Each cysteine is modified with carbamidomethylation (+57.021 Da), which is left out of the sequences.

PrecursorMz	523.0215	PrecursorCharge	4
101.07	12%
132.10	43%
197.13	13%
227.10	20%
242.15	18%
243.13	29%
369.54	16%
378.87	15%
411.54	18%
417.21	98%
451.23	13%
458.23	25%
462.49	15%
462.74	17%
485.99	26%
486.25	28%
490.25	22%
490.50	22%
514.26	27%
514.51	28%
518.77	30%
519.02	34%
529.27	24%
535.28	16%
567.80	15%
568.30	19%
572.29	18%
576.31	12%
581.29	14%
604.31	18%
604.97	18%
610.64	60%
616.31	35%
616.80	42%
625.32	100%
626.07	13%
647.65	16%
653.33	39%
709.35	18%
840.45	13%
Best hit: RRRRGEEGHDPKEPEQL, probability 0.90
Monoisotopic mass: 2088.0573 Da | Protein match: Heterogeneous nuclear ribonucleoprotein A3 (HNRNPA3, P51991) | Position in protein: 18-34 | Organism: Homo sapiens | Precursor neutral mass: 2088.057 Da
Peak labels: {"101.07": "imm. Q", "132.10": "y1+", "227.10": "internal-EP", "242.15": "y2-H2O+", "243.13": "y2-NH3+", "378.87": "b9+++", "417.21": "b10+++", "518.77": "prec-NH3++++", "519.02": "prec-NH3++++ isotope", "535.28": "b13+++", "567.80": "b9++", "581.29": "internal-PKEPE", "610.64": "b15+++", "616.31": "b10-H2O++", "616.80": "b10-NH3++", "625.32": "b10++", "653.33": "b16+++", "709.35": "internal-PKEPEQ", "840.45": "y7+"}

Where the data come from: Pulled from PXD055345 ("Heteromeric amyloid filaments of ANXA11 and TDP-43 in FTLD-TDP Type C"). Organism: Homo sapiens. Conditions of this sample: material: prefrontal cortex, sarkosyl-insoluble filament extract; clinical group: FTLD-TDP type C; extract: sarkosyl-insoluble, chymotrypsin digest; fraction: 1. Digestion: chymotrypsin. The fragmentation method was HCD, and the measurements were made on Q Exactive Plus.